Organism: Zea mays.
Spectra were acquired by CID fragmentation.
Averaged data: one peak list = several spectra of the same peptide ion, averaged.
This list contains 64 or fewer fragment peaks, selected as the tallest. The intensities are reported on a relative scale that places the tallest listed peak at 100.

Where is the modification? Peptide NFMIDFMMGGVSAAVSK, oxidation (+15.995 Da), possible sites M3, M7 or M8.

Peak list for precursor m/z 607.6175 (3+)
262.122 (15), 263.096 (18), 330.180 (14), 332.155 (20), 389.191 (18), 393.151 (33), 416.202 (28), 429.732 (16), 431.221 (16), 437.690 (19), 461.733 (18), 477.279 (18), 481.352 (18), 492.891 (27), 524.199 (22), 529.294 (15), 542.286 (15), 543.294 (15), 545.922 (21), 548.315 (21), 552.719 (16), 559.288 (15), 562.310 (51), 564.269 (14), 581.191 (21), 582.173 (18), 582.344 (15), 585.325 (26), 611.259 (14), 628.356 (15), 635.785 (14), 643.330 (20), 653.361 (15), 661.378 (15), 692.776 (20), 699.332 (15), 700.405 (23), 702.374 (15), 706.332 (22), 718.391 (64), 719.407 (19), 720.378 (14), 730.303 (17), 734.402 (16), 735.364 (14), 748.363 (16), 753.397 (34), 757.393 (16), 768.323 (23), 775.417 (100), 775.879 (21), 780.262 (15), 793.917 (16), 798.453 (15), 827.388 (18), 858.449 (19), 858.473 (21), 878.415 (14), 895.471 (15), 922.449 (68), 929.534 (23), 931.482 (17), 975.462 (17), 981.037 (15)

The modification lies on M8, hence NFMIDFMM[Oxidation]GGVSAAVSK. Evidence: y10(2+) at 461.733 and y10 at 922.449. Fits M8. Does not fit M7. There is a fit between b3 at 393.151, b6 at 768.323 and y10 at 922.449 and M8, and none between b3 at 393.151, b6 at 768.323 and y10 at 922.449 and M3.

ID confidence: 0.95
Labelled peaks:
775.417	y9
922.449	y10
718.391	y8
562.310	y6
393.151	b3
768.323	b6
858.449	y10-CH4SO
719.407	y8 iso1
461.733	y10(2+)
429.732	y10-CH4SO(2+)
661.378	y7